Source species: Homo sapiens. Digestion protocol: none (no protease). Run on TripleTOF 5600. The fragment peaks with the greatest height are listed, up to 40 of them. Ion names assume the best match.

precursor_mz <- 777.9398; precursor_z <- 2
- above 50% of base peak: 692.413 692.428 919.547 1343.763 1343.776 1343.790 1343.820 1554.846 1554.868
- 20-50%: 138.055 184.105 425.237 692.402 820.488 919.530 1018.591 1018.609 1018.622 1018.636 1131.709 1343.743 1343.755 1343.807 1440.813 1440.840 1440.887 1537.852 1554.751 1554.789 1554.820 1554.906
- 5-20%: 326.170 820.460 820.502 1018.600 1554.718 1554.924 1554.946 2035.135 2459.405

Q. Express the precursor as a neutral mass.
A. With 1.00728 as the proton mass, (m/z − 1.00728) × 2 = 1553.865 Da.

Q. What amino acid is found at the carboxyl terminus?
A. Leucine or isoleucine [L/I].

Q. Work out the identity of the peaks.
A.
692.413 y6
820.488 y7 +Q
919.547 y8 +V
1018.622 y9 +V
1131.709 y10 +I
1343.776 y12 +PD
1440.840 y13 +P
184.105 a2
326.170 PDI internal

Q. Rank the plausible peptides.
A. NPPDIVVQPGHIRL
Confidence: 0.99

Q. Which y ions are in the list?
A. y6, y7, y8, y9, y10, y12 and y13.

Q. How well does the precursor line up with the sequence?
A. The m/z calculates to 777.9412, so the error is -1.8 ppm.